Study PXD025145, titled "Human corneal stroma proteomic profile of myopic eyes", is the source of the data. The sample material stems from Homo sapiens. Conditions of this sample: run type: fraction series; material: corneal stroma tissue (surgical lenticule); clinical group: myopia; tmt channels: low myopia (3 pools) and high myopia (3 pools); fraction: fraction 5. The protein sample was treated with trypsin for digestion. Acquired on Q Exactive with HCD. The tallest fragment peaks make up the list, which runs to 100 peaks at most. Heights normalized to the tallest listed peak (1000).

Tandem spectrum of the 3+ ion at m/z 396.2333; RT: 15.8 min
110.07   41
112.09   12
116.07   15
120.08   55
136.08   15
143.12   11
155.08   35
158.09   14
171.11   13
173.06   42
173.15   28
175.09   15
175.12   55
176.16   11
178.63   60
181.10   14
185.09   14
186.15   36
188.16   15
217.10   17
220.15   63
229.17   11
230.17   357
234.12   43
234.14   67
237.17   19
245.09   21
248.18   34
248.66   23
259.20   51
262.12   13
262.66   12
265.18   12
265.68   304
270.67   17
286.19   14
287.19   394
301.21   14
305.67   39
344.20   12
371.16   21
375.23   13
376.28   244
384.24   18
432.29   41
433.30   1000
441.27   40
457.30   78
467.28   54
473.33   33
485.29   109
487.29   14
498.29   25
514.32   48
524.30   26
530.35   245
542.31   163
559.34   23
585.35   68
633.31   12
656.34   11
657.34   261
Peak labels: 376.28: y1 +K[TMT6plex] | 433.30: y2 +G | 530.35: y3 +P | 265.68: y3++ | 287.19: b1 +[TMT6plex]-G | 384.24: b2 +P | 485.29: b3 +T | 542.31: b4 +G | 657.34: b5 +D | 467.28: b3-H2O | 524.30: b4-H2O | 259.20: a1 | 457.30: a3 | 514.32: a4 | 155.08: PG internal | 173.06: GD internal | 371.16: PTGD internal | 230.17: intact tag
Likeliest peptide: [TMT6plex]-GPTGDPGK[TMT6plex] (prob. 99%)
Mods: a TMT 6/10/11-plex tag on the N-terminus and a TMT 6/10/11-plex tag on K8 | Theoretical neutral mass: 1185.6759 Da | Error: +1.8 ppm | Backbone bonds with an ion: 7 of 7 | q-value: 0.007 | Neutral mass: 1185.678 Da